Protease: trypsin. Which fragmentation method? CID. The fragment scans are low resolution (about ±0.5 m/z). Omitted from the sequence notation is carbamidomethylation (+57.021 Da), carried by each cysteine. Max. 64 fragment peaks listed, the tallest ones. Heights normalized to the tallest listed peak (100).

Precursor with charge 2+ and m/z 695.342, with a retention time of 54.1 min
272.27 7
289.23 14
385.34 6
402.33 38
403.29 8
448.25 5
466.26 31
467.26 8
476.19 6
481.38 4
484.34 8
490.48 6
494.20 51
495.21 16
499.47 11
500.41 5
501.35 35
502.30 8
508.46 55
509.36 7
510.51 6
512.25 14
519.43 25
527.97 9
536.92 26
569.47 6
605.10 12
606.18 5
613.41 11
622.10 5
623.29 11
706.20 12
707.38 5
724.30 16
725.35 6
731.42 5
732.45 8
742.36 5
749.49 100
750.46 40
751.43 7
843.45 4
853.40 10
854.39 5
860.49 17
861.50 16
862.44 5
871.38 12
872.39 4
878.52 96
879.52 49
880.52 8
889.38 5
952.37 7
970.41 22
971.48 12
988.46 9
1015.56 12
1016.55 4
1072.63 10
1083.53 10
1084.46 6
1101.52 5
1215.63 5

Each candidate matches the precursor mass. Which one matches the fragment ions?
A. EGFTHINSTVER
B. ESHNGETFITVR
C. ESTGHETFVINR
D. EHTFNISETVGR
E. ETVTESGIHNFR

C

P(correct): 99%
Fragment ions:
m/z 289.23: y2
m/z 402.33: y3
m/z 501.35: y4
m/z 749.49: y6
m/z 878.52: y7
m/z 1015.56: y8
m/z 508.46: y8^2
m/z 1072.63: y9
m/z 536.92: y9^2
m/z 512.25: b5
m/z 742.36: b7
m/z 889.38: b8
m/z 988.46: b9
m/z 1101.52: b10
m/z 1215.63: b11
m/z 272.27: y2-17
m/z 385.34: y3-17
m/z 731.42: y6-18
m/z 732.45: y6-17
m/z 860.49: y7-18
m/z 499.47: y8-18^2
m/z 527.97: y9-18^2
m/z 494.20: b5-18
m/z 623.29: b6-18
m/z 724.30: b7-18
m/z 871.38: b8-18
m/z 970.41: b9-18
m/z 1083.53: b10-18
m/z 484.34: y4-17 or a5
m/z 403.29: y3 M+1
m/z 495.21: b5-18 M+1
m/z 502.30: y4 M+1
m/z 750.46: y6 M+1
m/z 879.52: y7 M+1
m/z 971.48: b9-18 M+1
m/z 1016.55: y8 M+1
m/z 1084.46: b10-18 M+1